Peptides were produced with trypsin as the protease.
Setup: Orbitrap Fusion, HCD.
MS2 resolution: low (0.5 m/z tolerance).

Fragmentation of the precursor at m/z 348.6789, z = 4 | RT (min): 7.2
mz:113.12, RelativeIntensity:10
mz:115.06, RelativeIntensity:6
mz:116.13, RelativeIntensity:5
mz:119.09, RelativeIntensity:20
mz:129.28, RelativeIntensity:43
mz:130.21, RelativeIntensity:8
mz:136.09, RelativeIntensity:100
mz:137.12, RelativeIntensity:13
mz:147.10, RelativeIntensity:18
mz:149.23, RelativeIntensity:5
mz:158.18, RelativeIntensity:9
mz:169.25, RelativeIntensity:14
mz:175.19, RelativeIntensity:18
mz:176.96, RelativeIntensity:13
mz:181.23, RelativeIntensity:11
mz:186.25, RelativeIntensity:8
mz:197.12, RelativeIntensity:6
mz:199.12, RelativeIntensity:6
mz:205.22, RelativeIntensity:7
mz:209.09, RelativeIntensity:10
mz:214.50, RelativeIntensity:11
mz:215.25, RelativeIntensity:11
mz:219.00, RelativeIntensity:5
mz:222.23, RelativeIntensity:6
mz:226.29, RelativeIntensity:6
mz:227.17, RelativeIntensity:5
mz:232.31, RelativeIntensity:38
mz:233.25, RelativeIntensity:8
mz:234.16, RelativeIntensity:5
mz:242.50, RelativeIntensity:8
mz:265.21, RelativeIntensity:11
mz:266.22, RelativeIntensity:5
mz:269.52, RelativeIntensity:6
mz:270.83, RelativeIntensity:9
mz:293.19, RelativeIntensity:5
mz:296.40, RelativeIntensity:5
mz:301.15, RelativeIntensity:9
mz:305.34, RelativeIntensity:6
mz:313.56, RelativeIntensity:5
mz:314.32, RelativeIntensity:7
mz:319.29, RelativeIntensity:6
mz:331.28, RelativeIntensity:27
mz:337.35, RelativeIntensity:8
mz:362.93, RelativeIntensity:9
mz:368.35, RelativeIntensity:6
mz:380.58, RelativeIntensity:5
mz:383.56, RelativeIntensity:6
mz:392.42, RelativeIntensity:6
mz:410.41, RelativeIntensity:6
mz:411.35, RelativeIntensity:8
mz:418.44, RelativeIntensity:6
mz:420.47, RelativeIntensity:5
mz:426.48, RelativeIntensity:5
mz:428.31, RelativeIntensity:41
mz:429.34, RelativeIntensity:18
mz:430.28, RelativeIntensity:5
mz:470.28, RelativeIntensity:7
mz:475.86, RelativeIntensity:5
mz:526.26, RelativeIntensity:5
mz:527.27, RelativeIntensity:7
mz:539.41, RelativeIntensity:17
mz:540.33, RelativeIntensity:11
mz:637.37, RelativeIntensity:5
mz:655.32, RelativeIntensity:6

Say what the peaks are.
* 136.09 = Imm-Y
* 158.18 = y1-NH3
* 175.19 = y1
* 232.31 = y2
* 265.21 = a2
* 293.19 = b2
* 331.28 = y3
* 428.31 = y4
* 539.41 = y5-NH3

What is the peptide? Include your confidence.
  YEDKDGKQPVGR, almost certain, 99%

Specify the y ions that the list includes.
y1, y2, y3 and y4.

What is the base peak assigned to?
m/z 136.09 is Imm-Y: the immonium ion of tyrosine.